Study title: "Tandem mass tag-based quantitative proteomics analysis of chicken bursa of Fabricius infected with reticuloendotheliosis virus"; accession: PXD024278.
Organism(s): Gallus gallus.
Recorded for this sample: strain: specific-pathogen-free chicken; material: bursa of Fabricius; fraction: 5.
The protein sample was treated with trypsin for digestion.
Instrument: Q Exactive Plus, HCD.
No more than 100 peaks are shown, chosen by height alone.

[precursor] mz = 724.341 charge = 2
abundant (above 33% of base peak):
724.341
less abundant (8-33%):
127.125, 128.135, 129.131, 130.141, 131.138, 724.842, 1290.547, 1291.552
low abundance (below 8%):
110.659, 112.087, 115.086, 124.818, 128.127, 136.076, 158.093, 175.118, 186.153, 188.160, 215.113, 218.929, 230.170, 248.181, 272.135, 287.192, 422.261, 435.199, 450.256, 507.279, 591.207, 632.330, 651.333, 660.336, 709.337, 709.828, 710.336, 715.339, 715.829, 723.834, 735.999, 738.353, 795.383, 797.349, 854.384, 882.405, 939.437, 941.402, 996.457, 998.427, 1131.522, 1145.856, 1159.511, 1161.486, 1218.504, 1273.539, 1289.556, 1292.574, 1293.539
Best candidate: (tmt)-GYGSGSGSGGYGGR
How sure: 0.99
Mods: a TMT 6/10/11-plex tag on the N-terminus
Formula: C57[13C]4H91N18[15N]O22
Calculated mass: 1446.6691 Da
Share of listed intensity explained: 81%
Backbone bonds with an ion: 12 of 13
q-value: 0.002
Taxon: Gallus gallus
Precursor neutral mass: 1446.667 Da
Stretches of unproven order: none
Interpreted peaks: 112.087 imm(R-NH3), 127.125 reporter, 128.127 reporter, 128.135 reporter, 129.131 reporter, 130.141 reporter, 131.138 reporter, 136.076 imm(Y), 158.093 y1-NH3, 175.118 y1, 215.113 y2-NH3, 230.170 whole tag, 272.135 y3-NH3, 287.192 b1, 422.261 a2, 435.199 y4-NH3, 450.256 b2, 507.279 b3, 651.333 b5, 715.339 p-H2O²⁺, 715.829 p-NH3²⁺, 724.341 p²⁺, 724.842 p²⁺+i, 738.353 b6, 795.383 b7, 797.349 y9, 854.384 y10, 882.405 b8, 939.437 b9, 941.402 y11, 996.457 b10, 998.427 y12, 1131.522 a11, 1159.511 b11, 1161.486 y13, 1273.539 b13